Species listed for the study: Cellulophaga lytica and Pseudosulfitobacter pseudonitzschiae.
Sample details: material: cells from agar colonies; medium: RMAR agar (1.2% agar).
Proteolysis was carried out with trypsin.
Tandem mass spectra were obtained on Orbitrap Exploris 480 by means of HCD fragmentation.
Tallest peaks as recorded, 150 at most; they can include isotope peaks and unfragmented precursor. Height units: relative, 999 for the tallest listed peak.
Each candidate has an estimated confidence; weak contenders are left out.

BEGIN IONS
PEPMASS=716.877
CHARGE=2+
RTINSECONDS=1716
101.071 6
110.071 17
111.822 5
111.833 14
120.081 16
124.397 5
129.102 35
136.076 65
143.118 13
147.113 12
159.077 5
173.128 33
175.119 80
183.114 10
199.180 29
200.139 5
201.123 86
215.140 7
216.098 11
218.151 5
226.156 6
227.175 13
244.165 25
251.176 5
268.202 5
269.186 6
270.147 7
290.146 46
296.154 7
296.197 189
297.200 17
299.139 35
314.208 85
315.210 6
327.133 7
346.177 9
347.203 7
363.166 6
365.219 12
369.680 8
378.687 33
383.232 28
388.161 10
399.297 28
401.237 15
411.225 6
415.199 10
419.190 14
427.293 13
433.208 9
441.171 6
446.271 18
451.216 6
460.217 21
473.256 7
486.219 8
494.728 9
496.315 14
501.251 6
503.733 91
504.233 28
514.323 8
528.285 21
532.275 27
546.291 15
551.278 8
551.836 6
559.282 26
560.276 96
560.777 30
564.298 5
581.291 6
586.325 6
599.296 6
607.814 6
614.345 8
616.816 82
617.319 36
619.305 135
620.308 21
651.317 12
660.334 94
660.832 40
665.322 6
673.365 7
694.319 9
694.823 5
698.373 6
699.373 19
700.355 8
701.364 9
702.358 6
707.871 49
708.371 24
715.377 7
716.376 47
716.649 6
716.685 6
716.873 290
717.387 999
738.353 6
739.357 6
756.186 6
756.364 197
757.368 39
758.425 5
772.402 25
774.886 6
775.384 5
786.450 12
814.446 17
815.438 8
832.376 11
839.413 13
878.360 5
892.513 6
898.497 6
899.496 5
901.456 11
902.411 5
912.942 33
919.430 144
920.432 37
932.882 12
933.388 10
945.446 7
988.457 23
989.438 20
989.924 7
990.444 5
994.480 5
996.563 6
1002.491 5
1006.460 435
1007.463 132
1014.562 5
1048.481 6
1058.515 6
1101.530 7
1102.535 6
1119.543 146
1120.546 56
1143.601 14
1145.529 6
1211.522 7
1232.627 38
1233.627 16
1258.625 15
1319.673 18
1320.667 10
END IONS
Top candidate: LSLISYHSLEDR [very strong, 99%]
Modifications: none; Molecular formula: C63H101N17O21; Calculated mass: 1431.7358 Da; Taxon: Cellulophaga lytica; Stretches of unproven order: none
Peak annotations: y8 1006.460; p 2+ 716.873; y6 756.364; b3-H2O 296.197; y9 1119.543; y7 919.430; y5 619.305; y8 M+1 1007.463; y9 2+ 560.276; y11 2+ 660.334; y8 2+ 503.733; b2 201.123; b3 314.208; y10 2+ 616.816; y1 175.119; immonium Y 136.076; y9 M+1 1120.546; p-H2O 2+ 707.871; y2 290.146; y11 2+ M+1 660.832; y6 M+1 757.368; y10 1232.627; y7 M+1 920.432; y10 2+ M+1 617.319; a2 173.128; y6 2+ 378.687; y9 2+ M+1 560.777; internal LI-CO 199.180; y8 2+ M+1 504.233; a4 399.297; y4 532.275; p-H2O 2+ M+1 708.371; y8-H2O 988.457; y5 M+1 620.308; y7 2+ 460.217; y8-NH3 989.438; b3-H2O M+1 297.200; b7 814.446; immonium H 110.071; y10 M+1 1233.627; b11 1258.625; internal SLIS 401.237; b5-H2O 496.315; y3 419.190; b10 1143.601; b4 427.293; internal LI 227.175; a7 786.450; b2-H2O 183.114; internal SYH 388.161; y8-H2O 2+ 494.728; b5 514.323; y6-H2O 2+ 369.680; y9-H2O 1101.530; b3 M+1 315.210; y6-H2O 738.353; y10-H2O 2+ 607.814; y7-H2O 2+ 451.216; y9-H2O M+1 1102.535; y6-H2O M+1 739.357; b9 1014.562; y8-NH3 M+1 990.444
Likely interfering peptide: TNFVKNQLTGEFGGVPDTAR (3+), giving b2 216.098; y3 347.203; b3 363.166; y5 559.282; y7 715.377